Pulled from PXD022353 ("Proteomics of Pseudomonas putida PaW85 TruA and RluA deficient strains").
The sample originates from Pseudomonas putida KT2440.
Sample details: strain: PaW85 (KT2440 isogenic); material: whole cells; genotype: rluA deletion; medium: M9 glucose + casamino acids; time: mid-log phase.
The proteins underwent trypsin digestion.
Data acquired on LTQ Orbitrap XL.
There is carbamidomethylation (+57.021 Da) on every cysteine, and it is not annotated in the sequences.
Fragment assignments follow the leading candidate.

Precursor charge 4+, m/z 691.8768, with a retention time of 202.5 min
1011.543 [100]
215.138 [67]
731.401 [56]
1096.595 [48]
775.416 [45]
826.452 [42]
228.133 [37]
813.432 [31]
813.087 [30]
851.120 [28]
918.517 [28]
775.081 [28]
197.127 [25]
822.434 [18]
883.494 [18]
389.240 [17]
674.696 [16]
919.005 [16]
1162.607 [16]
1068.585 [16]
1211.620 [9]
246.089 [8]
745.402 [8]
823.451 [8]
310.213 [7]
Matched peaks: 389.24 y3; 745.40 y7; 826.45 y15^2; 918.52 y17^2; 1011.54 y19^2; 674.70 y19^3; 1096.60 y21^2; 731.40 y21^3; 775.08 y22^3; 813.09 y23^3; 215.14 b2; 197.13 b2-18; 310.21 b3-18; 228.13 internal-LN; 246.09 internal-NM; 775.42 y22^3 M+1
Match: ITLNMGLGEAIGDKKVIEHAVADLEK 90%
PTMs: none
Molecular formula: C121H206N32O39S
Theoretical neutral mass: 2763.4841 Da
Share of listed intensity explained: 78%
Bond coverage: 9 of 25
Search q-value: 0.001
From protein: Large ribosomal subunit protein uL5 (rplE, Q88QM3)
Protein positions: 34-59
Stretches of unproven order: I1-T2, G6-L7, G8-E9, A10-I11, G12-H19, A20-D23, L24-K26